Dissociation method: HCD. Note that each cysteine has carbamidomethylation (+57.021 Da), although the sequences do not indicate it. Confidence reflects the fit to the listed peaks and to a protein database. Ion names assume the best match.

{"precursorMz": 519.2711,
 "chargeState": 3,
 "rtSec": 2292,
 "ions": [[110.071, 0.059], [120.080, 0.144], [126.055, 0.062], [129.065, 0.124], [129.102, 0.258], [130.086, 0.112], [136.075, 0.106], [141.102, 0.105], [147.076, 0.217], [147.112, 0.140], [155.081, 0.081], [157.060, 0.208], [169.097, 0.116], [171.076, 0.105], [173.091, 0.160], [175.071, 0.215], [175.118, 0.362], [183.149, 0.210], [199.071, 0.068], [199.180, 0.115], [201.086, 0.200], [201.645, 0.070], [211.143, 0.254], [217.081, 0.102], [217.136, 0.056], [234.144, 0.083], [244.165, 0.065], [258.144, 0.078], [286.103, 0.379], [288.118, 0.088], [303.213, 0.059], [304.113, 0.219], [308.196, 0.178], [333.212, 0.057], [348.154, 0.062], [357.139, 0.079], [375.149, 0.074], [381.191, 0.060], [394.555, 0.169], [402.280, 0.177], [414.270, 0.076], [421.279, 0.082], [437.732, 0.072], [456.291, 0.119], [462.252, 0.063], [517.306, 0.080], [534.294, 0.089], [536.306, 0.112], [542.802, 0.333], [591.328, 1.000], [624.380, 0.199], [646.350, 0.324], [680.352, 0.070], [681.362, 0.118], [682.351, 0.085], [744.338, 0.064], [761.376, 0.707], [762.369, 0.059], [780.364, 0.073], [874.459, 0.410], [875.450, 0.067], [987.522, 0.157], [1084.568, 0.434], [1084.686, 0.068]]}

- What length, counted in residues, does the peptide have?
  14 residues long.

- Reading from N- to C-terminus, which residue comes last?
  Arginine [R].

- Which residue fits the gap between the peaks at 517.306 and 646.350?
  The distance between the peaks is 129.044, which fits the residue mass of glutamate (E), 129.043.

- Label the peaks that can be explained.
  y1 +R 175.118
y2 +K 303.213
y3 +V 402.280
y3²⁺ 201.645
y4 +D 517.306
y5 +E 646.350
y6 +N[Deamidated] 761.376
y6²⁺ 381.191
y7 +I 874.459
y7²⁺ 437.732
y9²⁺ +PL 542.802
y10²⁺ +P 591.328
b2 +SS 175.071
b3 +E 304.113
b4 +A 375.149
b2-H2O 157.060
b3-H2O 286.103
b4-H2O 357.139
a2 147.076
internal AP-CO 141.102
internal AP 169.097
internal EA-CO 173.091
internal PL-CO 183.149
internal SE-H2O 199.071
internal EA 201.086
internal PL 211.143
internal SE 217.081
internal SEA 288.118
internal PPL 308.196
internal PPLI 421.279
internal PPLIN[Deamidated] 536.306

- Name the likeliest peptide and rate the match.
  #1 SSEAPPLIN[Deamidated]EDVKR [0.99]